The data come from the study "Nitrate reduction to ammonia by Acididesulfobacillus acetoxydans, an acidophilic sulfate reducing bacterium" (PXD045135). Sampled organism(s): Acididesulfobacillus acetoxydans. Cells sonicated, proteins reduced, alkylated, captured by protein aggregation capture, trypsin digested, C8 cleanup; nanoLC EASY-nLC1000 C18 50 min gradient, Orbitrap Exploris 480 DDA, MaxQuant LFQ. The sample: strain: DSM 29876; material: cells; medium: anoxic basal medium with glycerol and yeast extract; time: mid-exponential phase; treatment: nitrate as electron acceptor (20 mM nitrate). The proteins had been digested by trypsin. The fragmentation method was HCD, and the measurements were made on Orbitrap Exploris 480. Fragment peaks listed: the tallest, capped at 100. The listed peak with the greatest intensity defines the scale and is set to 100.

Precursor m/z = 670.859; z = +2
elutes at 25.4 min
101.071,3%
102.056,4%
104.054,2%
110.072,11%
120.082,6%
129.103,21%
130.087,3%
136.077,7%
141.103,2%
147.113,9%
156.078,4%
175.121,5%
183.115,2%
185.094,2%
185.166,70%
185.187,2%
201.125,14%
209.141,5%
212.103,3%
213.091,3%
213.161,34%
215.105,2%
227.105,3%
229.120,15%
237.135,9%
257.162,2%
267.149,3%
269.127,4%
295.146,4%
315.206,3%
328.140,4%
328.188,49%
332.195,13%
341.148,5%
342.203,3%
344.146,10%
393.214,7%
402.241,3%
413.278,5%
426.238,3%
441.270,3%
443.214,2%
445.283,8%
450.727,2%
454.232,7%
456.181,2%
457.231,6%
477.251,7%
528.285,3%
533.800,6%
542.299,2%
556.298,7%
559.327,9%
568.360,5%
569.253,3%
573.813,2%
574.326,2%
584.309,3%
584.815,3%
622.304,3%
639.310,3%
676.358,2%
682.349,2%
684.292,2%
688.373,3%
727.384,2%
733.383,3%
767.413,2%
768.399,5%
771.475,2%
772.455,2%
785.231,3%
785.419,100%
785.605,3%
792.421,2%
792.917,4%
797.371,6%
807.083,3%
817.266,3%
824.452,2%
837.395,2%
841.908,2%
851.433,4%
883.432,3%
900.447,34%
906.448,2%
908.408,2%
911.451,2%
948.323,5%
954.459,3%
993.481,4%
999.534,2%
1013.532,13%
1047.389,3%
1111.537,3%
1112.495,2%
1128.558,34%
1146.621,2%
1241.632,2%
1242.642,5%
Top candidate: VLDLDPENIGQK, near certain, 99%
Mods: none | Chemical formula: C58H97N15O21 | Theoretical neutral mass: 1339.6983 Da | Explained intensity: 71% | Cleavages seen: 10 of 11 | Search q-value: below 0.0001 | Protein's organism: Acididesulfobacillus acetoxydans | Observed mass: 1339.703 Da | Order not shown by the fragments: G10-Q11
Peak identities: y7 (785.419); a2 (185.166); b3 (328.188); y8 (900.447); y10 (1128.558); b2 (213.161); y1-H2O (129.103); int(LD) (229.120); int(LD-CO) (201.125); y9 (1013.532); y3 (332.195); int(DLD) (344.146); y5 (559.327); y1 (147.113); y4 (445.283); int(PENI) (454.232); y7^2 (393.214); b5 (556.298); int(LDLD) (457.231); int(PEN) (341.148); y7-NH3 (768.399); a4 (413.278); imm(E) (102.056); y1-NH3 (130.087); b4 (441.270); int(PE) (227.105); int(LDL) (342.203); int(PENIGQ) (639.310); imm(Q) (101.071); y6 (688.373); y10-NH3 (1111.537); y11 (1241.632); y2-H2O (257.162); y8^2 (450.727); y7-H2O (767.413); y5-NH3 (542.299)